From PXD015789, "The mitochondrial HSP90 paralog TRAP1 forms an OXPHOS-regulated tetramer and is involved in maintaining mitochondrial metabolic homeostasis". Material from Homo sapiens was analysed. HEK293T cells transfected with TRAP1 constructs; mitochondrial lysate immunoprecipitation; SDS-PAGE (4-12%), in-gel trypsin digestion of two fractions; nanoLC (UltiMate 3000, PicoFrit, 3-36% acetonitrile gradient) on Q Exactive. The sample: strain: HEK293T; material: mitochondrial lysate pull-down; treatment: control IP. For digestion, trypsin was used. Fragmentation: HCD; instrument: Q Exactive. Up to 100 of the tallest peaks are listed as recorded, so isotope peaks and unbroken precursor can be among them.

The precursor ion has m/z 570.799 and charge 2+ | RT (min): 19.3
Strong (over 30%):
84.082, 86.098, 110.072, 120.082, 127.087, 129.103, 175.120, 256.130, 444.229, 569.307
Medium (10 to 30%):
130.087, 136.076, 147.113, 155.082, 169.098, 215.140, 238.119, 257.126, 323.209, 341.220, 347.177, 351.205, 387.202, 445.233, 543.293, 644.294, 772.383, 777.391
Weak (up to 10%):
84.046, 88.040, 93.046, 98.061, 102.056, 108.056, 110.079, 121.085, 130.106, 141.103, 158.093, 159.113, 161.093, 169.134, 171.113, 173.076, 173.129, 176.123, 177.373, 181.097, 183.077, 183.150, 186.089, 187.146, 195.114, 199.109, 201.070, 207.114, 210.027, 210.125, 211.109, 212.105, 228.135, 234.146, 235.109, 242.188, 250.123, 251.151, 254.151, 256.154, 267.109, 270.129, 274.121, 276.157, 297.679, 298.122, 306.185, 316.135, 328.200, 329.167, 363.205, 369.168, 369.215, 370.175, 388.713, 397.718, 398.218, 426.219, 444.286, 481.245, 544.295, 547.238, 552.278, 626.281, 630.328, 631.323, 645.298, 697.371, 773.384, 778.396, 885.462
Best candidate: GPTIKPCPPCK
Probability: 99%
Residues whose order the peaks leave open: G1-P2
Peak assignments: y(1)-H2O at 129.103, y(4) at 444.229, immonium K-NH3 at 84.082, a(2) at 127.087, b(3) at 256.130, immonium L/I at 86.098, b(3)-H2O at 238.119, y(6) at 644.294, y(1) at 147.113, b(2) at 155.082, y(1)-NH3 at 130.087, y(7) at 772.383, y(3) at 347.177, b(8)-NH3 at 777.391, y(4)+i at 445.233, a(4) at 341.220, b(4)-H2O at 351.205, a(3) at 228.135, b(7) at 697.371, PCP internal at 298.122, y(4)-H2O at 426.219, b(8)-NH3+i at 778.396, b(8)²⁺ at 397.718, y(7)+i at 773.384, b(4) at 369.215, y(3)-H2O at 329.167, b(8)²⁺+i at 398.218, y(6)+i at 645.298, y(5)²⁺ at 274.121, b(8)-H2O²⁺ at 388.713, y(5) at 547.238, y(2) at 250.123, y(8) at 885.462, y(1)-H2O+i at 130.106